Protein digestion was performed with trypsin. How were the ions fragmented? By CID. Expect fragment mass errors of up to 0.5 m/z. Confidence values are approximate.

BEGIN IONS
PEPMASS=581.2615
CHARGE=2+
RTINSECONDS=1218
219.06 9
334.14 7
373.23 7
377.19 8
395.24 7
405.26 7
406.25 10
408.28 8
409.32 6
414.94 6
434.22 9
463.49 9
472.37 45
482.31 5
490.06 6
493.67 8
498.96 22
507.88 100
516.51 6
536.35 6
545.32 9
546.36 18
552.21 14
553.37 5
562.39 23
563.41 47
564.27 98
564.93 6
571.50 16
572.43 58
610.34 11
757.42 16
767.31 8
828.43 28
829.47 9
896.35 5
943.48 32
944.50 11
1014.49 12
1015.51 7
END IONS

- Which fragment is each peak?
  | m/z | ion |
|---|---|
| 219.06 | y2+ |
| 334.14 | y3+ |
| 405.26 | y4+ |
| 552.21 | y5+ |
| 767.31 | y7+ |
| 896.35 | y8+ |
| 395.24 | b3+ |
| 482.31 | b4+ |
| 610.34 | b5+ |
| 757.42 | b6+ |
| 828.43 | b7+ |
| 943.48 | b8+ |
| 472.37 | b8++ |
| 1014.49 | b9+ |
| 507.88 | b9++ |
| 377.19 | b3-H2O+ |
| 572.43 | prec-H2O++ |
| 553.37 | y5+ M+1 |
| 829.47 | b7+ M+1 |
| 944.50 | b8+ M+1 |

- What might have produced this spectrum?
  KHESQFADAE
Match probability: 0.99
Other possibilities: none close

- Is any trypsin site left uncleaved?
  Missed cleavage count: 1; located after K1.

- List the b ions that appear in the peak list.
  b3, b4, b5, b6, b7, b8 and b9.

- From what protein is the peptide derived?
  Methionyl-tRNA synthetase (SAMN02745229_03017, A0A1M6AS48, Butyrivibrio fibrisolvens), residues 656 to 665.